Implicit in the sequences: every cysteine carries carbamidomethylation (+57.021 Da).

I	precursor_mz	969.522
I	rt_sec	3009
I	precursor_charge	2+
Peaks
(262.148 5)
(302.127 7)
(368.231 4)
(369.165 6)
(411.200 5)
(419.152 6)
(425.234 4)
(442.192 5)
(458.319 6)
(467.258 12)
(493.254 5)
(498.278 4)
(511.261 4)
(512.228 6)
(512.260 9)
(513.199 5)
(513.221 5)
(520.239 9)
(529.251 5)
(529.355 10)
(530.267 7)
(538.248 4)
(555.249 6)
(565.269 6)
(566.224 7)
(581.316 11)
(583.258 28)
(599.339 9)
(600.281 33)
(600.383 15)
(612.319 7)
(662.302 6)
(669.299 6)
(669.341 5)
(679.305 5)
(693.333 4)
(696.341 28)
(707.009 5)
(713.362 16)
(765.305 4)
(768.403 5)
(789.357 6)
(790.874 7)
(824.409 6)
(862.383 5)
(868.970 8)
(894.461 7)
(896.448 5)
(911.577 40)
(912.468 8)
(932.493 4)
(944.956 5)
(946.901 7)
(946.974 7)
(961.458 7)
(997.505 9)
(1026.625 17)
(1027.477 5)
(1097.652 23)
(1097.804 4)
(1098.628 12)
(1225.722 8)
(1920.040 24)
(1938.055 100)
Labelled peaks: {"458.32": "y4", "529.36": "y5 +A", "600.38": "y6 +A", "911.58": "y9 +PTL", "1026.63": "y10 +D", "1097.65": "y11 +A", "1225.72": "y12 +Q", "868.97": "y17++", "529.25": "b5", "600.28": "b6 +A", "713.36": "b7 +L", "912.47": "b9 +QA", "1027.48": "b10 +D", "583.26": "b6-NH3", "696.34": "b7-NH3", "824.41": "b8-NH3", "894.46": "b9-H2O", "1938.06": "prec"}
Suggested sequence: NSVNNALQADPTLAAGLIR 0.90
Formula: C82H140N26O28; Theoretical neutral mass: 1937.0330 Da; Share of listed intensity explained: 55%; Bonds covered: 10 of 18; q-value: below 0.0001

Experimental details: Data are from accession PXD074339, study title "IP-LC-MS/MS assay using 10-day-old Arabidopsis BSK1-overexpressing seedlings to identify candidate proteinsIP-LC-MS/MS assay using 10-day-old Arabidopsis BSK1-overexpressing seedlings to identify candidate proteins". Organism of origin: Arabidopsis thaliana. Experimental condition: material: seedlings; time: 10 days; extract: anti-GFP immunoprecipitation. The enzyme used for digestion was trypsin. The spectra come from timsTOF Pro, and fragmentation was by CID.